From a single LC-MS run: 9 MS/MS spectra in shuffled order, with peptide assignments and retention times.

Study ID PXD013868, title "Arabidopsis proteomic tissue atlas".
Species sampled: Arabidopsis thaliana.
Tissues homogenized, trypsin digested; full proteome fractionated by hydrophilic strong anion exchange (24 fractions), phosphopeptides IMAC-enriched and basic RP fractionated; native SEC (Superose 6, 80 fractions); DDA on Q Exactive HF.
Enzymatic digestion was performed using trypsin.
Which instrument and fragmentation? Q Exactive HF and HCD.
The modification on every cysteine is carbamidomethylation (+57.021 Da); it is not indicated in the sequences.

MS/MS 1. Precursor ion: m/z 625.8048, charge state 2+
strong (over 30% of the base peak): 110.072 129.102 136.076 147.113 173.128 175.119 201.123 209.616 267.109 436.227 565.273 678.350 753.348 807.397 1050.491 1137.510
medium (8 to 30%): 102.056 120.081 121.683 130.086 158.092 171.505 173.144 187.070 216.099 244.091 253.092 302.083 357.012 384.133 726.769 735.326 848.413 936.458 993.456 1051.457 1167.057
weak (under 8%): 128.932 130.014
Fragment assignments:
y1: 175.119
y4: 436.227
y5: 565.273
y6: 678.350
y7: 807.397
y8: 936.458
y9: 993.456
y10: 1050.491
y11: 1137.510
b2: 201.123
y1-NH3: 158.092
a2: 173.128
internal-GE: 187.070
internal-GGE: 244.091
imm. E: 102.056
imm. F: 120.081
Peptide: ISGGEELEGGFR
Estimated confidence: firm
Elution time: 58.7 minutes

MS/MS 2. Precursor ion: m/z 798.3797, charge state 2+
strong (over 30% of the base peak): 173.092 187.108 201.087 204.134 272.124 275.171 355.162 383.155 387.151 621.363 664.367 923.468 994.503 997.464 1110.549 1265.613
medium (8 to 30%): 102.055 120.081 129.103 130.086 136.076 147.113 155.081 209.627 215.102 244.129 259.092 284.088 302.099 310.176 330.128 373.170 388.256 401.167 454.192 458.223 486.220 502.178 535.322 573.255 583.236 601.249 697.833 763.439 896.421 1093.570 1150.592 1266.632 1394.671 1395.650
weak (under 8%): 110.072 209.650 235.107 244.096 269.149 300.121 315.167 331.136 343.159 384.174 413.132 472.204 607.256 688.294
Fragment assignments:
y1: 147.113
y2: 310.176
y5: 621.363
y7: 896.421
y8: 997.464
y9: 1110.549
y11: 1266.632
b2: 215.102
b3: 330.128
b4: 387.151
b5: 486.220
y1-H2O: 129.103
y1-NH3: 130.086
a2: 187.108
a5: 458.223
internal-VDG: 272.124
imm. Y: 136.076
Peptide: DVDGVLTCDPTIYK
Estimated confidence: good
Apparently also in the isolation window: AEEDGVACVEFIAGK (2+), giving b2 201.087, y2 204.134, y3 275.171, y4 388.256, b5 502.178, y5 535.322, b6 601.249, y6 664.367, y7 763.439, y8 923.468, y9 994.503, y10 1093.570, y11 1150.592, y12 1265.613
Elution time: 74.8 minutes

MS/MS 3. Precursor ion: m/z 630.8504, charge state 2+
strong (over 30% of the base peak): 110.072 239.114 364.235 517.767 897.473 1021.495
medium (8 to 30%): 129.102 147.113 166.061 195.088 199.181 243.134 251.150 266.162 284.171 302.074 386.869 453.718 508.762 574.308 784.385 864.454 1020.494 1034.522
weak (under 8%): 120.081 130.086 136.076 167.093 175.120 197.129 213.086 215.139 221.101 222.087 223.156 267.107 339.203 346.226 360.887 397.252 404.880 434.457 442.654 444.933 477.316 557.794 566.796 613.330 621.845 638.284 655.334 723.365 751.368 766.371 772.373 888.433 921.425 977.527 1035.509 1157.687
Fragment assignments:
y1: 147.113
y2: 284.171
y3: 397.252
y5: 655.334
y6: 784.385
y7: 897.473
y8: 1034.522
y8++: 517.767
y9++: 574.308
b3: 364.235
b4: 477.316
b7: 864.454
b8: 977.527
b9++: 557.794
y1-H2O: 129.102
y1-NH3: 130.086
y2-H2O: 266.162
y6-H2O: 766.371
y8-H2O++: 508.762
b3-H2O: 346.226
a2: 199.181
p-H2O++: 621.845
internal-LE-CO: 215.139
internal-LH-CO: 223.156
internal-LE: 243.134
internal-LH: 251.150
imm. H: 110.072
Peptide: LLHLEEELHK
Estimated confidence: firm
Elution time: 54.7 minutes

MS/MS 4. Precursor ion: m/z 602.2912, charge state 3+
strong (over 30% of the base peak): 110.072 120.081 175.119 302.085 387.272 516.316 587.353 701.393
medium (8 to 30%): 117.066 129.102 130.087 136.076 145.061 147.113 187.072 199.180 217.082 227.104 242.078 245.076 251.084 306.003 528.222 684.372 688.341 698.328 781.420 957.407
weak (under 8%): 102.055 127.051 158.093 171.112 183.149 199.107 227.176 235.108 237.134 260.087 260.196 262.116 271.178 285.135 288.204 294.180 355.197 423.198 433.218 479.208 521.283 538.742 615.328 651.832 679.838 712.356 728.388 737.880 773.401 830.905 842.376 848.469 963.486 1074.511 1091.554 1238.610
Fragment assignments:
y1: 175.119
y2: 288.204
y3: 387.272
y4: 516.316
y5: 587.353
y5++: 294.180
y6: 701.393
y7: 848.469
y8: 963.486
y9: 1091.554
y10: 1238.610
y11++: 688.341
y12++: 737.880
y13++: 773.401
y14++: 830.905
b2: 145.061
b3: 260.087
b8: 842.376
b9: 957.407
b9++: 479.208
y1-NH3: 158.093
y2-NH3: 271.178
y6-NH3: 684.372
y9-NH3: 1074.511
y11-NH3++: 679.838
b2-H2O: 127.051
b3-H2O: 242.078
a2: 117.066
internal-AV: 171.112
internal-DA: 187.072
internal-VH: 237.134
internal-FN: 262.116
internal-HF: 285.135
internal-DAVH: 423.198
internal-HFQD: 528.222
imm. E: 102.055
imm. H: 110.072
imm. F: 120.081
Peptide: GSDAVHFQDFNAEVLR
Estimated confidence: firm
Elution time: 77.2 minutes

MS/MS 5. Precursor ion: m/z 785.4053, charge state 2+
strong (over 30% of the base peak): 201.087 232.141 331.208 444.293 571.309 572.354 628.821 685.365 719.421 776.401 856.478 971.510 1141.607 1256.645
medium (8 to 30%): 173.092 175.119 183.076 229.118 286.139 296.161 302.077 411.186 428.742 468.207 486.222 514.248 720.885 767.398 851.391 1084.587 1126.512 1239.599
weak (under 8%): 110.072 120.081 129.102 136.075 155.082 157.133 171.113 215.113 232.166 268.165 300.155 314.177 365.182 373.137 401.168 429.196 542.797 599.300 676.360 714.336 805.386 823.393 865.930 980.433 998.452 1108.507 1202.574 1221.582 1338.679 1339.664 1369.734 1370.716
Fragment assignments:
y1: 175.119
y2: 232.141
y3: 331.208
y4: 444.293
y5: 572.354
y6: 719.421
y7: 856.478
y7++: 428.742
y8: 971.510
y9: 1084.587
y9++: 542.797
y10: 1141.607
y10++: 571.309
y11: 1256.645
y11++: 628.821
y12: 1369.734
y12++: 685.365
y13++: 720.885
b2: 201.087
b4: 429.196
b5: 486.222
b6: 599.300
b7: 714.336
b8: 851.391
b9: 998.452
b10: 1126.512
b11: 1239.599
b12: 1338.679
y2-NH3: 215.113
y12-H2O++: 676.360
b2-H2O: 183.076
b3-H2O: 296.161
b4-H2O: 411.186
b5-H2O: 468.207
b9-H2O: 980.433
b10-H2O: 1108.507
b11-H2O: 1221.582
a2: 173.092
a8: 823.393
p-H2O++: 776.401
internal-GL: 171.113
internal-LD: 229.118
internal-LDG: 286.139
internal-ALD: 300.155
internal-DGLD: 401.168
imm. H: 110.072
imm. F: 120.081
Peptide: EALDGLDHFQIVGR
Estimated confidence: firm
Elution time: 81.6 minutes

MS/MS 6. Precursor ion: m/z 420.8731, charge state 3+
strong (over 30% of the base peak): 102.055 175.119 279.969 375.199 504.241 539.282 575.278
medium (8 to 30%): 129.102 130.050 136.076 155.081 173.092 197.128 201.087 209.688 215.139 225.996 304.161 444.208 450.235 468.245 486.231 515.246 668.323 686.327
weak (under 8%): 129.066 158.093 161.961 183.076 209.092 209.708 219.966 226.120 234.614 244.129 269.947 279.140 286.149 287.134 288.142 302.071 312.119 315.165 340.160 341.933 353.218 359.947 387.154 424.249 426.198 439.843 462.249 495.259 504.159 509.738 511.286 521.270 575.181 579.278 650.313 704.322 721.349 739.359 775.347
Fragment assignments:
y1: 175.119
y2: 304.161
y3: 375.199
y4: 504.241
y5: 575.278
y5++: 288.142
y6: 704.322
y9++: 509.738
y1-NH3: 158.093
y2-H2O: 286.149
y2-NH3: 287.134
y4-H2O: 486.231
y5-H2O++: 279.140
b3-H2O: 353.218
b4-H2O: 468.245
b5-H2O: 539.282
b6-H2O: 668.323
b7-H2O: 739.359
a1: 102.055
a2: 215.139
internal-AE-CO: 173.092
internal-AE-H2O: 183.076
internal-AE: 201.087
internal-KD: 244.129
internal-KDA: 315.165
internal-KDAE: 444.208
Peptide: EIKDAEAEAER
Estimated confidence: firm
Elution time: 26.4 minutes

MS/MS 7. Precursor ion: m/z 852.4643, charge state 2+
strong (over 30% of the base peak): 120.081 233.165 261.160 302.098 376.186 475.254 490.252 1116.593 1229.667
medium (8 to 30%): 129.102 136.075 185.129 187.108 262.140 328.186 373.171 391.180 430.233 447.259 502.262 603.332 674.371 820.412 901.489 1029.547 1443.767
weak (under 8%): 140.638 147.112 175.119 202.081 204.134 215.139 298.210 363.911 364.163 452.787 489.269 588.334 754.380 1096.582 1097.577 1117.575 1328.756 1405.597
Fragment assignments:
y1: 147.112
y2: 262.140
y3: 391.180
y4: 490.252
y5: 603.332
y6: 674.371
y8: 901.489
y9: 1029.547
y10: 1116.593
y11: 1229.667
y12: 1328.756
y13: 1443.767
b2: 261.160
b3: 376.186
b4: 475.254
b5: 588.334
y1-H2O: 129.102
y3-H2O: 373.171
a2: 233.165
a4: 447.259
internal-LA: 185.129
internal-LAI: 298.210
internal-LDV: 328.186
imm. F: 120.081
Peptide: FLDVLSQNLAIVEDK
Estimated confidence: firm
Elution time: 104.9 minutes

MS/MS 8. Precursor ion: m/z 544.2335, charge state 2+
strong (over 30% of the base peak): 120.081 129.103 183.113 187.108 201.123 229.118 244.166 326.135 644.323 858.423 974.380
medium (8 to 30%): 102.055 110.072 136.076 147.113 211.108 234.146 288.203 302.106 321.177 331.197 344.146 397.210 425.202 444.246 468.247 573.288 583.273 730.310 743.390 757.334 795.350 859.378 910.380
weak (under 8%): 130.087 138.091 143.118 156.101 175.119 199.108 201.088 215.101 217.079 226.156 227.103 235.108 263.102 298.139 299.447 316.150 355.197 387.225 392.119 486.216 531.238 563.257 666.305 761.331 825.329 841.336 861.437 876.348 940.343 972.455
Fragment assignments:
y1: 147.113
y2: 234.146
y3: 321.177
y4: 468.247
y5: 583.273
y6: 730.310
y8: 974.380
b2: 229.118
y1-H2O: 129.103
y1-NH3: 130.087
y7-CH4SO: 795.350
y7-H2O: 841.336
y8-CH4SO: 910.380
b2-H2O: 211.108
a2: 201.123
imm. E: 102.055
imm. F: 120.081
Peptide: LDEM(ox)DFSSK
Estimated confidence: firm
Apparently also in the isolation window: EVDVAEAEPK (2+), giving y2 244.166, b3 344.146, y4 444.246, y5 573.288, y6 644.323, y8 858.423
Elution time: 40.2 minutes

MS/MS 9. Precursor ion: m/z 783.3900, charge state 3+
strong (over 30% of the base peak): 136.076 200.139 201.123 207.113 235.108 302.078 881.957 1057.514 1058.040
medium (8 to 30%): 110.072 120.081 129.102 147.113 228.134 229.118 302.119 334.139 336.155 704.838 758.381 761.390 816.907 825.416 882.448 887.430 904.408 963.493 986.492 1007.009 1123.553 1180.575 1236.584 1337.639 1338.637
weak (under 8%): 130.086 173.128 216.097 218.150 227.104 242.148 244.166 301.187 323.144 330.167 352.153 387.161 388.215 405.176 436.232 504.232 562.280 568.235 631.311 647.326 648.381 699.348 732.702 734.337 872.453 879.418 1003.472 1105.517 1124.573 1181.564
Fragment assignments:
y1: 147.113
y2: 244.166
y3: 301.187
y4: 388.215
y7: 758.381
y8: 887.430
y9: 986.492
y10: 1123.553
y10++: 562.280
y11: 1180.575
y12++: 647.326
y13++: 704.838
y14++: 761.390
y15++: 825.416
y16++: 881.957
y17++: 963.493
y18++: 1007.009
y19++: 1057.514
b2: 235.108
b3: 336.155
y1-H2O: 129.102
y1-NH3: 130.086
y5-H2O++: 242.148
y15-NH3++: 816.907
b4-H2O: 405.176
b5-H2O: 568.235
a2: 207.113
internal-IS-CO: 173.128
internal-IS: 201.123
internal-EP: 227.104
internal-LD: 229.118
imm. H: 110.072
imm. Y: 136.076
Peptide: AYTSYLQLDLGHVEPCISGPK
Estimated confidence: firm
Elution time: 90.6 minutes